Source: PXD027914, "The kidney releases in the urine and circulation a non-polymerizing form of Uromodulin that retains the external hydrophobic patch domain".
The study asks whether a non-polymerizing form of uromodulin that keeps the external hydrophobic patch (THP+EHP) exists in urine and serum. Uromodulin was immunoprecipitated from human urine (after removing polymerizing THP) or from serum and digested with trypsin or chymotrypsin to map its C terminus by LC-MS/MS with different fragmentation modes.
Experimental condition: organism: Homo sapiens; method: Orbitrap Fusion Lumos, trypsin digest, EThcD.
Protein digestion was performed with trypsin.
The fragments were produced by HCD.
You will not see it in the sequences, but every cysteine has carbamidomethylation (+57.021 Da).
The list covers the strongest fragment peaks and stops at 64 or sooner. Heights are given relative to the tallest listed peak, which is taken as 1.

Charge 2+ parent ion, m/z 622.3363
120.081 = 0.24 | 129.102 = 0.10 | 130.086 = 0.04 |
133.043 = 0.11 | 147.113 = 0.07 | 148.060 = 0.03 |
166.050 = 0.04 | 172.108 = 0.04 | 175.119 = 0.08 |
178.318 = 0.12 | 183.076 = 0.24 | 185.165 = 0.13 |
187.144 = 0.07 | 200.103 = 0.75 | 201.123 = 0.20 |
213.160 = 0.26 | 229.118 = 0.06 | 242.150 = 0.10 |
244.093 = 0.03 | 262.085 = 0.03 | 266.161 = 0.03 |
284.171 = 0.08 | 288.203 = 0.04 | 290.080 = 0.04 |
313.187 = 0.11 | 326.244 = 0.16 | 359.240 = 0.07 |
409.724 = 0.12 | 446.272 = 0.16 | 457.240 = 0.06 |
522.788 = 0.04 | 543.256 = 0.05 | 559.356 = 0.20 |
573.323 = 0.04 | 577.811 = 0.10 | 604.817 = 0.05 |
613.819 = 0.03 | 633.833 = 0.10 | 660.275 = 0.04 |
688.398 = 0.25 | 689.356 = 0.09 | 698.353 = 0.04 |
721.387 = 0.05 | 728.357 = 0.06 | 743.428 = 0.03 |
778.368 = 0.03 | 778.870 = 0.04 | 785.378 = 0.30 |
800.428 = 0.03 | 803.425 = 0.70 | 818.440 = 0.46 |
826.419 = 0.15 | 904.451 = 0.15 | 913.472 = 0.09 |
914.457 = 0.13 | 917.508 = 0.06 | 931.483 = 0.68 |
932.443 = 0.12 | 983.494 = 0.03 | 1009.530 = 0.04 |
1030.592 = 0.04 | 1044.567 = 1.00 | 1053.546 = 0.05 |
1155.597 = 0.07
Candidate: AQLQDELSALR, confident, 99%
Share of listed intensity explained: 58%
Cleavages seen: 9 of 10
Peak labels: 175.119 y1 | 288.203 y2 | 359.240 y3 | 446.272 y4 | 559.356 y5 | 688.398 y6 | 803.425 y7 | 931.483 y8 | 1044.567 y9 | 522.788 y9^2 | 200.103 b2 | 313.187 b3 | 913.472 y8-H2O | 914.457 y8-NH3 | 457.240 y8-H2O^2 | 1155.597 y10-NH3 | 577.811 y10-H2O^2 | 183.076 b2-NH3 | 172.108 a2 | 613.819 p-NH3^2 | 201.123 int. LS | 242.150 int. QL | 244.093 int. QD
Likely co-fragmented peptide: DLVRDEGFCEGGVNIHYLEHK [z=4] - 147.113 y1 | 229.118 b2 | 284.171 y2 | 689.356 y5 | 728.357 b6 | 785.378 b7 | 826.419 y6 | 932.443 b8 | 1053.546 y8